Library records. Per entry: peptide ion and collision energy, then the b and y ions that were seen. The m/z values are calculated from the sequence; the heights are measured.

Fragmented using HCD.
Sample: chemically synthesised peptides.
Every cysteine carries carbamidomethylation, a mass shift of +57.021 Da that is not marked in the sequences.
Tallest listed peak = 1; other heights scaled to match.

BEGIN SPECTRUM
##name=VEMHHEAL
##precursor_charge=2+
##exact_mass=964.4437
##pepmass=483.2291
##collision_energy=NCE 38
# m/z,Height,assignment
132.1019,0.59,y1
203.1390,0.22,y2
229.1183,0.69,b2
303.6534,0.06,y5^2
317.6419,0.08,b5^2
332.1816,0.03,y3
360.1588,0.03,b3
369.1736,0.03,y6^2
382.1632,0.18,b6^2
417.6818,0.04,b7^2
433.6949,0.02,y7^2
469.2405,1.00,y4
497.2177,0.24,b4
606.2994,0.50,y5
634.2766,0.31,b5
737.3399,0.13,y6
763.3192,0.14,b6
834.3563,0.05,b7
866.3825,0.14,y7
END SPECTRUM

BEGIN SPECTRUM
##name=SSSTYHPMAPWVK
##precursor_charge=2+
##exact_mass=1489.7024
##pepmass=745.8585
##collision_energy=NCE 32
# m/z,Height,assignment
147.1128,0.33,y1
175.0713,0.08,b2
246.1812,0.26,y2
262.1034,0.01,b3
363.1510,0.04,b4
414.7255,0.03,y7^2
432.2605,0.06,y3
481.7055,0.03,b9^2
483.2549,0.13,y8^2
526.2144,0.03,b5
529.3133,0.48,y4
530.2318,0.10,b10^2
564.7866,0.02,y9^2
600.3504,0.15,y5
615.3104,0.03,y10^2
623.2715,0.03,b11^2
658.8264,0.07,y11^2
663.2733,0.44,b6
672.8057,0.01,b12^2
702.3425,0.05,y12^2
731.3909,0.08,y6
760.3260,0.04,b7
828.4437,1.00,y7
891.3665,0.10,b8
962.4036,0.52,b9
965.5026,0.19,y8
1059.4564,0.05,b10
1128.5659,0.06,y9
1229.6135,0.03,y10
1245.5358,0.27,b11
1316.6456,0.07,y11
1344.6041,0.11,b12
END SPECTRUM

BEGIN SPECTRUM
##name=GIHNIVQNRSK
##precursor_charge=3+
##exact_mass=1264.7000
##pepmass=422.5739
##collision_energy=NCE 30
# m/z,Height,assignment
147.1128,0.26,y1
171.1128,0.16,b2
308.1717,0.38,b3
366.2116,0.59,y6^2
422.2146,0.62,b4
479.7751,0.17,y8^2
504.2889,0.27,y4
535.2987,0.53,b5
548.3045,1.00,y9^2
632.3475,0.93,y5
731.4158,0.37,y6
END SPECTRUM

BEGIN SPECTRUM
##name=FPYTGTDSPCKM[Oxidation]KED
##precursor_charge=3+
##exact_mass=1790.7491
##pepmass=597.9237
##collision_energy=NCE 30
# m/z,Height,assignment
134.0448,0.10,y1
245.1284,0.36,b2
263.0874,0.07,y2
391.1823,0.11,y3
408.1918,0.10,b3
462.2017,0.28,y7^2
505.7177,0.60,y8^2
538.2177,0.10,y4
613.7550,0.09,y10^2
642.2657,0.31,y11^2
666.3127,0.13,y5
692.7896,1.00,y12^2
774.3212,0.91,y13^2
782.3356,0.23,b7
822.8477,0.41,y14^2
923.3961,0.15,y7
END SPECTRUM

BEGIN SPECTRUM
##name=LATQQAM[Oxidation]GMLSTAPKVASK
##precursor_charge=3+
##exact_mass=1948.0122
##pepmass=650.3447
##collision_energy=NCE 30
# m/z,Height,assignment
147.1128,0.29,y1
185.1284,0.81,b2
234.1448,0.15,y2
286.1761,0.26,b3
305.1819,0.28,y3
315.2027,0.18,y6^2
350.7213,0.11,y7^2
401.2451,0.04,y8^2
404.2504,0.15,y4
414.2347,0.13,b4
444.7611,0.29,y9^2
501.3031,0.28,y10^2
542.2933,0.12,b5
595.3341,0.36,y12^2
613.3304,0.14,b6
629.3981,1.00,y6
668.8518,0.46,y13^2
700.4352,0.34,y7
704.3704,0.78,y14^2
768.3997,0.79,y15^2
801.4828,0.51,y8
817.3873,0.20,b8
832.4290,0.22,y16^2
882.9528,0.62,y17^2
888.5149,0.83,y9
918.4713,0.24,y18^2
948.4277,0.17,b9
1001.5990,0.40,y10
1189.6609,0.15,y12
1336.6963,0.05,y13
1407.7334,0.05,y14
END SPECTRUM

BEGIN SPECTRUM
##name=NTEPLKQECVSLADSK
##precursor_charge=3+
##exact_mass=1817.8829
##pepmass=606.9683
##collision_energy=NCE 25
# m/z,Height,assignment
147.1128,0.01,y1
216.0979,0.28,b2
234.1448,0.10,y2
310.6661,0.01,y6^2
345.1405,0.06,b3
349.1718,0.02,y3
360.2003,0.01,y7^2
406.2191,0.01,b7^2
420.2089,0.04,y4
440.2157,0.01,y8^2
442.1932,0.01,b4
470.7404,0.01,b8^2
504.7370,0.01,y9^2
533.2930,0.04,y5
550.7557,0.03,b9^2
555.2773,0.01,b5
568.7662,0.01,y10^2
600.2899,0.01,b10^2
620.3250,0.19,y6
632.8137,0.05,y11^2
643.8059,0.01,b11^2
683.3723,0.01,b6
689.3558,0.03,y12^2
700.3480,0.01,b12^2
719.3934,0.07,y7
737.8821,1.00,y13^2
802.4034,0.27,y14^2
811.4308,0.01,b7
852.9273,0.02,y15^2
879.4241,0.04,y8
940.4734,0.01,b8
1008.4666,0.02,y9
1100.5040,0.01,b9
1136.5253,0.02,y10
1199.5725,0.01,b10
1264.6201,0.01,y11
1286.6045,0.01,b11
END SPECTRUM

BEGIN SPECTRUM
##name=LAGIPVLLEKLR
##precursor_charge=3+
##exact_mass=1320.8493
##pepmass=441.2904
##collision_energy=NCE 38
# m/z,Height,assignment
175.1190,0.22,y1
185.1284,0.23,b2
242.1499,0.20,b3
288.2030,0.06,y2
329.7159,0.04,y5^2
355.2340,0.01,b4
386.2580,0.12,y6^2
416.2980,0.23,y3
435.7922,0.06,y7^2
484.3186,0.25,y8^2
545.3406,0.33,y4
658.4246,0.54,y5
771.5087,1.00,y6
870.5771,0.31,y7
967.6299,0.48,y8
END SPECTRUM

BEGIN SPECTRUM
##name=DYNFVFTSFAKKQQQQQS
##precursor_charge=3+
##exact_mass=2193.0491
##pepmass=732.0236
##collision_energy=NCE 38
# m/z,Height,assignment
106.0499,0.16,y1
279.0975,1.00,b2
362.1670,0.12,y3
393.1405,0.82,b3
490.2256,0.07,y4
537.2885,0.05,y9^2
540.2089,0.22,b4
610.8228,0.04,y10^2
654.3387,0.07,y11^2
704.8626,0.12,y12^2
746.3428,0.04,y6
778.3968,0.18,y13^2
827.9310,0.06,y14^2
874.4377,0.23,y7
1002.5327,0.15,y8
1073.5698,0.13,y9
1220.6382,0.08,y10
1307.6703,0.05,y11
END SPECTRUM

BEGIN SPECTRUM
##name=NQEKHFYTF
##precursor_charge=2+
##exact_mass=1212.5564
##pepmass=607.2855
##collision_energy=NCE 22
# m/z,Height,assignment
166.0863,0.09,y1
243.1088,0.25,b2
267.1339,0.54,y2
372.1514,0.09,b3
392.6905,0.11,b6^2
430.1973,0.09,y3
474.2221,0.33,b7^2
500.2463,0.10,b4
524.7460,1.00,b8^2
550.2640,0.12,y8^2
714.3246,0.09,y5
784.3737,0.19,b6
947.4370,0.54,b7
971.4622,0.31,y7
END SPECTRUM

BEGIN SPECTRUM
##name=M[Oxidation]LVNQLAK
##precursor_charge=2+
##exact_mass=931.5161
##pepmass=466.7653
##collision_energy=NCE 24
# m/z,Height,assignment
147.1128,0.16,y1
218.1499,0.18,y2
261.1267,0.31,b2
331.2340,0.06,y3
336.7056,0.03,y6^2
360.1952,0.24,b3
393.2476,0.01,y7^2
459.2926,0.06,y4
474.2381,0.02,b4
573.3355,0.56,y5
602.2966,0.04,b5
672.4039,1.00,y6
715.3807,0.03,b6
785.4880,0.16,y7
786.4178,0.02,b7
END SPECTRUM

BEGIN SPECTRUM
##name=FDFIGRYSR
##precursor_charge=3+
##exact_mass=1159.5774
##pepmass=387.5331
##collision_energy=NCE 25
# m/z,Height,assignment
175.1190,0.05,y1
262.1510,0.01,y2
263.1026,0.09,b2
319.6721,0.11,y5^2
376.2141,0.14,y6^2
410.1711,0.01,b3
425.2143,0.01,y3
449.7483,0.83,y7^2
507.2618,1.00,y8^2
END SPECTRUM

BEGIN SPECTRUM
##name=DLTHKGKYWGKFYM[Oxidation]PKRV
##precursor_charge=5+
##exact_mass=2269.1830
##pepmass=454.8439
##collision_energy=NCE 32
# m/z,Height,assignment
118.0863,0.11,y1
229.1183,0.29,b2
250.1712,0.17,y4^2
274.1874,0.10,y2
319.5056,0.02,y7^3
323.6889,0.09,y5^2
330.1660,0.02,b3
362.2039,0.03,y8^3
377.1978,0.02,b9^3
381.2111,0.05,y9^3
396.2050,0.02,b10^3
402.2823,0.08,y3
405.2206,0.23,y6^2
438.9033,0.02,b11^3
443.2375,0.13,y10^3
472.2534,0.03,b8^2
478.7548,0.56,y7^2
497.5919,0.15,y11^3
499.3351,1.00,y4
542.8022,0.29,y8^2
559.2974,0.25,y13^3
571.3130,0.65,y9^2
601.9957,0.73,y14^3
646.3705,0.17,y5
647.6821,0.15,y15^3
664.3526,0.32,y10^2
681.3646,0.06,y16^3
745.8843,0.15,y11^2
809.4338,0.09,y6
838.4425,0.08,y13^2
956.5023,0.07,y7
END SPECTRUM

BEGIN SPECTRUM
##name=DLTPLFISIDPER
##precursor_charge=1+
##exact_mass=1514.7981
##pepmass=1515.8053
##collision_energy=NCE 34
# m/z,Height,assignment
175.1190,0.13,y1
330.1660,0.01,b3
401.2143,1.00,y3
516.2413,0.01,y4
540.3028,0.02,b5
687.3712,0.03,b6
800.4553,0.02,b7
829.4414,0.01,y7
887.4873,0.01,b8
1400.7784,0.06,y12
END SPECTRUM